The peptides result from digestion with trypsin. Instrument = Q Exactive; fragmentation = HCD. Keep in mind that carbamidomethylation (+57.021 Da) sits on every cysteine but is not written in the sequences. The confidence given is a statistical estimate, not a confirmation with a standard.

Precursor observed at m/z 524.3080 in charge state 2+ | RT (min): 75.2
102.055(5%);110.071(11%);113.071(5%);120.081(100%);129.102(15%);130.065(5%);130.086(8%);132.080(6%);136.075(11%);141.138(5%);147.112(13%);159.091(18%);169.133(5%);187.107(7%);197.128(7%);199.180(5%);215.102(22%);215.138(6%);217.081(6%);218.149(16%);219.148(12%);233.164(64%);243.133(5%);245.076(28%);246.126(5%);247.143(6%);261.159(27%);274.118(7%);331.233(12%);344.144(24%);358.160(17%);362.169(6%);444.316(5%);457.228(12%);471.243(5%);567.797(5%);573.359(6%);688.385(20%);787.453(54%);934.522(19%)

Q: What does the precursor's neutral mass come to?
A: 1046.601 Da, the result of (m/z minus 1.00728) times 2.

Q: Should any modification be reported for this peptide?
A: Nope.

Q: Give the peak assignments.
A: 147.11 y1; 218.15 y2; 331.23 y3; 444.32 y4; 573.36 y5; 688.39 y6; 787.45 y7; 934.52 y8; 261.16 b2; 129.10 y1-18; 130.09 y1-17; 233.16 a2; 187.11 int. VD-28; 215.10 int. VD; 215.14 int. EI-28; 217.08 int. DE-28; 219.15 int. FV-28; 243.13 int. EI; 245.08 int. DE; 247.14 int. FV; 344.14 int. VDE; 358.16 int. DEI; 362.17 int. FVD; 457.23 int. VDEI; 471.24 int. DEII; 102.06 immonium E; 120.08 immonium F

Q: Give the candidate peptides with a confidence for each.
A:
* IFVDEIIAK	99%

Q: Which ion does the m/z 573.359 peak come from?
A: m/z 573.359 corresponds to y5, i.e. the last 5 residues (EIIAK), charge 1+.

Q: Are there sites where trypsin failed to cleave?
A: No missed sites.

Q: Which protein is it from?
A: Fatty-acid and retinol-binding protein 1 (far-1, Q93142), residues 104 to 112 (not unique: other genes encoding it, 1).

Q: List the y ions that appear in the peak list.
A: y1, y2, y3, y4, y5, y6, y7 and y8.